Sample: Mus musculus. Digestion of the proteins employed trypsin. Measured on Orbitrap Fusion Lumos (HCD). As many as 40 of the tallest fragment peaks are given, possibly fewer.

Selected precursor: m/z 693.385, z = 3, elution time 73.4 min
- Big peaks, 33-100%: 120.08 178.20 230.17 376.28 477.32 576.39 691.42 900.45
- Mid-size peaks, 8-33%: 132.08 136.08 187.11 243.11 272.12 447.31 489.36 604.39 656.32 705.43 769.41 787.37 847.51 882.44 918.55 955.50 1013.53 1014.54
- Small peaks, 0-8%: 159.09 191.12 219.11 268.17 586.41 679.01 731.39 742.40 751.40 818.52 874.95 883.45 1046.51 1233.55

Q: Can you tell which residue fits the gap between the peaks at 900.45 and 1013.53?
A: Between the peaks lies a gap of 113.08, matching leucine or isoleucine (L/I), for which the residue mass is 113.08.

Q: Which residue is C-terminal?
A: Residue: lysine (K).

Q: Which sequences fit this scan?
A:
#1 LPGISETAMIFAGVDVTK(+229.16), 99%

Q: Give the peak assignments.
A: 120.08 is Imm-F; 191.12 is int. FA-CO; 219.11 is int. FA; 230.17 is cleaved tag; 268.17 is b3; 272.12 is int. GVD; 376.28 is y1; 477.32 is y2; 576.39 is y3; 691.42 is y4; 751.40 is b8-H2O; 769.41 is b8; 847.51 is y6; 882.44 is b9-H2O; 900.45 is b9; 918.55 is y7; 1013.53 is b10; 1014.54 is b10 13C

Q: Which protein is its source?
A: Succinate dehydrogenase [ubiquinone] flavoprotein subunit, mitochondrial (Sdha, Q8K2B3), residues 380 to 397.

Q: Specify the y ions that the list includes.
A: y1, y2, y3, y4, y6 and y7.